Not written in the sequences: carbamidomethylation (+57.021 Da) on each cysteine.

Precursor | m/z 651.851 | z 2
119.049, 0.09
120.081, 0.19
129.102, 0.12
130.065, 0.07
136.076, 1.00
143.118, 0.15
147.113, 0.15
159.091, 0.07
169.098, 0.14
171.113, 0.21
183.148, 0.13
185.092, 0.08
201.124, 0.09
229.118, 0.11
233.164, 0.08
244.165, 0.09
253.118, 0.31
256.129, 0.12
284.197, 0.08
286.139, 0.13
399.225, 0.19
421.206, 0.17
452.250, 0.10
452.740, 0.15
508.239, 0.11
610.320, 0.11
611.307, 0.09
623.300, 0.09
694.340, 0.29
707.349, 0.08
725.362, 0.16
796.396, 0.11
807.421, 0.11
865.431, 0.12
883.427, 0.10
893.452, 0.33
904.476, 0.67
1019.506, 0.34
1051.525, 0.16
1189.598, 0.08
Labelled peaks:
147.113  y1
623.300  y5
694.340  y6
807.421  y7
904.476  y8
452.740  y8++
1019.506  y9
1189.598  y11
171.113  b2
284.197  b3
399.225  b4
129.102  y1-H2O
143.118  a2
286.139  int. GID
120.081  imm(F)
Peptide matches:
1) LGIDPIAAEEFK, probability 0.99
Theoretical neutral mass: 1301.6867 Da
Share of listed intensity explained: 43%
Bonds covered: 8 of 11
Precursor neutral mass: 1301.687 Da
Order not fixed by the main ion series: A8-F11

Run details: Sample species: Homo sapiens. Sample details: method: Q Exactive, LC-MS/MS. The method of fragmentation was HCD.